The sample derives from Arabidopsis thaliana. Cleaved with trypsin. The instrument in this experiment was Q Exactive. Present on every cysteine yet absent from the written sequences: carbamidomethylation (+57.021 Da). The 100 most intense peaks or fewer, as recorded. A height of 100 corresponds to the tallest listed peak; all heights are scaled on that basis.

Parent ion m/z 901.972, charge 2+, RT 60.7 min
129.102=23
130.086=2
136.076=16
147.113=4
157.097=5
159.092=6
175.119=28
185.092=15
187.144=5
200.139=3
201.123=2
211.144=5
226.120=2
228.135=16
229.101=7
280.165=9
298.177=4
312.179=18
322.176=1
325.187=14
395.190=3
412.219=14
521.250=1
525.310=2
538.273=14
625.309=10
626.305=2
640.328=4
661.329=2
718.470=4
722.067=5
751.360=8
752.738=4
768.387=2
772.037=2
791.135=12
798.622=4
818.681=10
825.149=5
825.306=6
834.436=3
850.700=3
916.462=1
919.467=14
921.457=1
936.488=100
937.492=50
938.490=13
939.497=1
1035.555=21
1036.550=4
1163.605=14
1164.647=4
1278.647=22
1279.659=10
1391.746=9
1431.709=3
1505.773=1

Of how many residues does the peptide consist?
Its length is 16 residues.

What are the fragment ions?
175.119: y1 +R, 312.179: y2 +H, 538.273: y4 +PE, 625.309: y5 +S, 936.488: y8 +PTL, 1035.555: y9 +V, 1163.605: y10 +Q, 1278.647: y11 +D, 1391.746: y12 +L, 1505.773: y13 +N, 185.092: b2 +SP, 298.177: b3 +L, 412.219: b4 +N, 525.310: b5 +L, 640.328: b6 +D, 768.387: b7 +Q, 521.250: y4-NH3, 919.467: y8-NH3, 280.165: b3-H2O, 395.190: b4-NH3, 751.360: b7-NH3, 157.097: a2, 200.139: internal-LN-CO, 201.123: internal-LS, 211.144: internal-PL, 228.135: internal-LN, 325.187: internal-PLN, 937.492: y8 iso1, 938.490: y8 iso2, 939.497: y8 iso3, 1036.550: y9 iso1, 1279.659: y11 iso1

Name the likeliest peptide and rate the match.
SPLNLDQVPTLSPEHR
Posterior probability: 99%

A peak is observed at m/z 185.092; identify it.
mz=185.092; ion=b2; description=the first 2 residues (SP), charge 1+

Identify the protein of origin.
ABC transporter C family member 14 (ABCC14, Q9LZJ5), residues 274 to 289; it is shared, with other genes numbering 3.